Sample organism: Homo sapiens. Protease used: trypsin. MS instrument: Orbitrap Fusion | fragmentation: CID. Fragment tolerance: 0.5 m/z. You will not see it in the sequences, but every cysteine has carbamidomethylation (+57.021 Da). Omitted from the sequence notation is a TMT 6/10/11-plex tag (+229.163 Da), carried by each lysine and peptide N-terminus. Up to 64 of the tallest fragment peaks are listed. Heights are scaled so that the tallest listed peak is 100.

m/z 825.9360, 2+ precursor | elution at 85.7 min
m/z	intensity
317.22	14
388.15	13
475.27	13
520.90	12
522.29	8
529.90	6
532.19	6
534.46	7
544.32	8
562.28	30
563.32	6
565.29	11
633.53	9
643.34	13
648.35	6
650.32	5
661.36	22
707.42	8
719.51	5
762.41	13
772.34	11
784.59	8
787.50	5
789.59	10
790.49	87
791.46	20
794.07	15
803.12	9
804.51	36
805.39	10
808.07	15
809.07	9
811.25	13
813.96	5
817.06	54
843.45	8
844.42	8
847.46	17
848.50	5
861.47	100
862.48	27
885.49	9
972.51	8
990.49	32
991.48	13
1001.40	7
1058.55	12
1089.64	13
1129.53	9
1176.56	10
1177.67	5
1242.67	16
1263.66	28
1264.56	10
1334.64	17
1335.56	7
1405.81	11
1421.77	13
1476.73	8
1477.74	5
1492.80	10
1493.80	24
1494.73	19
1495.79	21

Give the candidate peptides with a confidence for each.
SASSVEGPGGALYAR
Certainty: 0.99

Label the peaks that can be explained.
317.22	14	b1
388.15	13	b2
475.27	13	b3
520.90	12	unassigned
522.29	8	y4
529.90	6	unassigned
532.19	6	unassigned
534.46	7	a4
544.32	8	b4-H2O
562.28	30	b4
563.32	6	b4+i
565.29	11	unassigned
633.53	9	unassigned
643.34	13	b5-H2O
648.35	6	unassigned
650.32	5	y6
661.36	22	b5
707.42	8	y7
719.51	5	unassigned
762.41	13	a6
772.34	11	b6-H2O
784.59	8	unassigned
787.50	5	y8-NH3
789.59	10	unassigned
790.49	87	b6
791.46	20	b6+i
794.07	15	unassigned
803.12	9	unassigned
804.51	36	y8
805.39	10	y8+i
808.07	15	unassigned
809.07	9	unassigned
811.25	13	unassigned
813.96	5	unassigned
817.06	54	parent-H2O(2+)
843.45	8	y9-H2O
844.42	8	y9-NH3
847.46	17	b7
848.50	5	b7+i
861.47	100	y9
862.48	27	y9+i
885.49	9	unassigned
972.51	8	y10-H2O
990.49	32	y10
991.48	13	y10+i
1001.40	7	b9
1058.55	12	b10
1089.64	13	y11
1129.53	9	b11
1176.56	10	y12
1177.67	5	y12+i
1242.67	16	b12
1263.66	28	y13
1264.56	10	y13+i
1334.64	17	y14
1335.56	7	y14+i
1405.81	11	b13
1421.77	13	unassigned
1476.73	8	b14
1477.74	5	b14+i
1492.80	10	unassigned
1493.80	24	unassigned
1494.73	19	unassigned
1495.79	21	unassigned

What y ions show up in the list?
y4, y6, y7, y8, y9, y10, y11, y12, y13 and y14.